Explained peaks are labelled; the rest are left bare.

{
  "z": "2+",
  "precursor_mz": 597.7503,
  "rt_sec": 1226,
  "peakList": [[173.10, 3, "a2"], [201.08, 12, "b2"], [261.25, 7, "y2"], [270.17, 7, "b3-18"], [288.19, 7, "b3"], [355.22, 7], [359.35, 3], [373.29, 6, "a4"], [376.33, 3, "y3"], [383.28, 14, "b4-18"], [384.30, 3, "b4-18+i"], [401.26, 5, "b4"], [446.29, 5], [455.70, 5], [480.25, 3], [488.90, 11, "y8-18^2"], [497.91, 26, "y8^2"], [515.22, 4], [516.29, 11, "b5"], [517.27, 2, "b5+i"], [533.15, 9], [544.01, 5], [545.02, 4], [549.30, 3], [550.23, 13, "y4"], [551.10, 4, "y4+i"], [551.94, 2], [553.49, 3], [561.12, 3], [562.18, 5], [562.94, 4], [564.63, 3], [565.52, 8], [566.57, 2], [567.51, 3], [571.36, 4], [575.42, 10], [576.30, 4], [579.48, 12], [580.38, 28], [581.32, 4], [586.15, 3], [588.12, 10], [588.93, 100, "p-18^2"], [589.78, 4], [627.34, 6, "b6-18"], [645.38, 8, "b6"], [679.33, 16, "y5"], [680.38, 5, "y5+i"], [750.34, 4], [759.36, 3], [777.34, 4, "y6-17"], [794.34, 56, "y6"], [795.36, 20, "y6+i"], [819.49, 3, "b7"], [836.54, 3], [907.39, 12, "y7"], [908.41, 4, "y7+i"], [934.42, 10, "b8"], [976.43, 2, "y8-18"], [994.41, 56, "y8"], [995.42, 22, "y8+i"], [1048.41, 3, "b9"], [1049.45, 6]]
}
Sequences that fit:
  AESIDEC(+71.04)DNK, probability 0.90
Modifications: propionamide on C7
Calculated monoisotopic mass: 1193.4870 Da
Mass error: -0.8 ppm
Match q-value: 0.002
Neutral mass: 1193.486 Da

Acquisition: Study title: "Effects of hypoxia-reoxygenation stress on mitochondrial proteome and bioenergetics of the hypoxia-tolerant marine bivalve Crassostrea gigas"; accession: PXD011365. This one is from Magallana gigas. Conditions of this sample: material: gill mitochondria; extract: phosphoprotein-enriched mitochondrial proteins. Protein cleavage by trypsin. Ions fragmented via CID. MS2 resolution: low (0.5 m/z tolerance).